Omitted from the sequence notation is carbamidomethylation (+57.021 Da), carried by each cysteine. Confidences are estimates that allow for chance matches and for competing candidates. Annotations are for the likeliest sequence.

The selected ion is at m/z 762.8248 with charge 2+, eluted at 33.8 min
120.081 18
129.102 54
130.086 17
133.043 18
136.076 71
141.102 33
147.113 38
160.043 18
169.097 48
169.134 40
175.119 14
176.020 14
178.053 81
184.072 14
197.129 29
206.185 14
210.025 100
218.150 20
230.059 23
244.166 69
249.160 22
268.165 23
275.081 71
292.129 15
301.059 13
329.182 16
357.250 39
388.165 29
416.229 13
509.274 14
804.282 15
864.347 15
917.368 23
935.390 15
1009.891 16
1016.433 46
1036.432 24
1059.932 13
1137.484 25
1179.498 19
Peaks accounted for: 416.229 [y3+ +HLF], 864.347 [y6+ +CCQ], 935.390 [y7+ +A], 1036.432 [y8+ +T], 1137.484 [y9+ +T], 275.081 [b2+ +CN], 388.165 [b3+ +L], 133.043 [a1+], 120.081 [imm(F)]
Putative peptide: CNLTTACCQHLF (99%)
Modified residues: only the fixed ones | Calculated mass: 1523.6319 Da | Matched intensity: 19% | Bond coverage: 6 of 11 | From protein: NACHT, LRR and PYD domains-containing protein 13 (NLRP13, Q86W25) | Protein's organism: Homo sapiens | Precursor neutral mass: 1523.635 Da | Cleavage: one end was not made by the enzyme

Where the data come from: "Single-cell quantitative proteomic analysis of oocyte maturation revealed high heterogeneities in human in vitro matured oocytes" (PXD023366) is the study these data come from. Source organism: Homo sapiens. The sample: material: oocyte (single cell); time: germinal vesicle stage; treatment: none (immature). Proteins were proteolysed with trypsin. Acquired on Q Exactive HF with HCD.